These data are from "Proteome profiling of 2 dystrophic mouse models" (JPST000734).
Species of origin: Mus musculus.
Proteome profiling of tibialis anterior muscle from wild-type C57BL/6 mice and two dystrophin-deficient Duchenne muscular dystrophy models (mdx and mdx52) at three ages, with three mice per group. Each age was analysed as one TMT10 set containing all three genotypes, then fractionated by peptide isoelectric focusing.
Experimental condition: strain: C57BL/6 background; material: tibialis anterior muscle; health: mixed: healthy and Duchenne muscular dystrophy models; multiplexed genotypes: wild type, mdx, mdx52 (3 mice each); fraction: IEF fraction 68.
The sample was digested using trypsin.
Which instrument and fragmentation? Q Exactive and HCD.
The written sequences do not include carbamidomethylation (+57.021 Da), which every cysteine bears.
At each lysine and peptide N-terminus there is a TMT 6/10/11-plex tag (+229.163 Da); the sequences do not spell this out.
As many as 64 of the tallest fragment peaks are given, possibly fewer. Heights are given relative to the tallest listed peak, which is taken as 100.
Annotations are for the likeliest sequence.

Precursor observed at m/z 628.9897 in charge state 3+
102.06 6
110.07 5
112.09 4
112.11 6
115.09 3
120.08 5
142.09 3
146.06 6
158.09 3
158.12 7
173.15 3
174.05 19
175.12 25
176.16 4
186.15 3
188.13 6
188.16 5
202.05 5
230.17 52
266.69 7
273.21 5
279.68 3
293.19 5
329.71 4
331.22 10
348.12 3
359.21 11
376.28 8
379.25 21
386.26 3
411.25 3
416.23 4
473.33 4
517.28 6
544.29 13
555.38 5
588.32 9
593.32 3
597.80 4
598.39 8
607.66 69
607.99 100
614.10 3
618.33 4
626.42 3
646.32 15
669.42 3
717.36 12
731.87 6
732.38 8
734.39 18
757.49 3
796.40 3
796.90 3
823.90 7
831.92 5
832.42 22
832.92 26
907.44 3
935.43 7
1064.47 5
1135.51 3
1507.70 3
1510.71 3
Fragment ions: y1+ +R = 175.12; y2++ +K = 266.69; y5++ +AAM[+15.9949] = 411.25; b1+ +E = 359.21; b2+ +G = 416.23; b3+ +T = 517.28; b4+ +E = 646.32; b5+ +A = 717.36; b6+ +W[+31.9898] = 935.43; b7+ +E = 1064.47; b8+ +A = 1135.51; y1-NH3+ = 158.09; y5-CH4SO+ = 757.49; y5-CH4SO++ = 379.25; a1+ = 331.22; a4+ = 618.33; a6+ = 907.44; prec-CH4SO+++ = 607.66; imm E = 102.06; imm R-NH3 = 112.09; intact tag = 230.17; prec-CH4SO+++ 13C = 607.99
Best candidate: EGTEAW[+31.9898]EAAM[+15.9949]KR
Confidence: probable
Mods: dioxidation on W6 and oxidation on M10
Theoretical neutral mass: 1883.9453 Da
Mass error: +1.0 ppm
Share of listed intensity explained: 58%
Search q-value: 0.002
Organism: Mus musculus
Order taken from the database: A9-M10